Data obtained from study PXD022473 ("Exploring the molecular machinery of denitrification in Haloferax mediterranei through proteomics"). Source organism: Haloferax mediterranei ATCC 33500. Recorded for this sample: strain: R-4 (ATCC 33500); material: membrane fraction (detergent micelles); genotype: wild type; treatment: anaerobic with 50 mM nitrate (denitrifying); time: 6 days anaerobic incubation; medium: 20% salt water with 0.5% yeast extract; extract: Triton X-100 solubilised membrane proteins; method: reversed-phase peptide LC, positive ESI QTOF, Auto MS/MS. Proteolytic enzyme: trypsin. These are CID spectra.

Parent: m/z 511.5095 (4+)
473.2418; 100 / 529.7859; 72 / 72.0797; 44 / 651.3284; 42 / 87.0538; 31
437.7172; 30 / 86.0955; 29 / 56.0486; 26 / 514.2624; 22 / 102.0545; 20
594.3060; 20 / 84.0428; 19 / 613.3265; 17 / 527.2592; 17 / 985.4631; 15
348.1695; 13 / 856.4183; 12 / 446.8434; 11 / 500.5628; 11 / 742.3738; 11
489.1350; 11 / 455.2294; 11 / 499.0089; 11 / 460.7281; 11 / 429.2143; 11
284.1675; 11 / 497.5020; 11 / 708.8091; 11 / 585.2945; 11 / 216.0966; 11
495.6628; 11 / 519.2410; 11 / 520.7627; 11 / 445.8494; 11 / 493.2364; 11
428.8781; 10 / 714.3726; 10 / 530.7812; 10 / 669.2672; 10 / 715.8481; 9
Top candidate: VREQ[Deamidated]VENELAELEGDRR - 85%
PTMs: deamidation on Q4 | Elemental formula: C83H139N27O33 | Mass error: +2.9 ppm | Matched intensity: 56% | Protein: A-type ATP synthase subunit E (atpE, I3R1C8) | Protein's organism: Haloferax mediterranei | Neutral mass: 2042.009 Da
Matched peaks: y8++ 473.24, y9++ 529.79, y10++ 594.31, y11++ 651.33, y12++ 715.85, b4 514.26, b5 613.33, b6 742.37, b7 856.42, b8 985.46, b8++ 493.24, b10++ 585.29, immonium V 72.08, immonium L/I 86.10, immonium E 102.05